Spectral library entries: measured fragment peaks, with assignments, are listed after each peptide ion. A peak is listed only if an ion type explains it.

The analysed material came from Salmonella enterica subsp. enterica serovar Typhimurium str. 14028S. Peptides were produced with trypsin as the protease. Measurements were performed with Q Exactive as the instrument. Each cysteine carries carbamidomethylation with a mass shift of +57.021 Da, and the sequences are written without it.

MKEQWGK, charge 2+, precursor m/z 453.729
84.081 (21) immonium K-NH3
101.108 (2) immonium K
104.053 (44) immonium M
129.103 (100) y1-H2O
130.087 (5) y1-NH3
147.113 (9) y1
159.092 (4) immonium W
186.125 (3) y2-H2O
204.135 (14) y2
240.098 (2) int(EQ-H2O)
243.116 (3) b2-NH3
258.108 (7) int(EQ)
260.142 (7) b2
371.175 (2) b3-H2O
389.185 (6) b3
390.214 (21) y3
426.177 (2) int(EQW-H2O)
444.192 (3) int(EQW)
500.264 (3) y4-H2O
501.247 (6) y4-NH3
518.274 (9) y4
629.305 (24) y5-H2O
647.316 (80) y5
758.383 (19) y6-NH3
775.412 (81) y6
906.450 (62) p
Probability correct: 0.99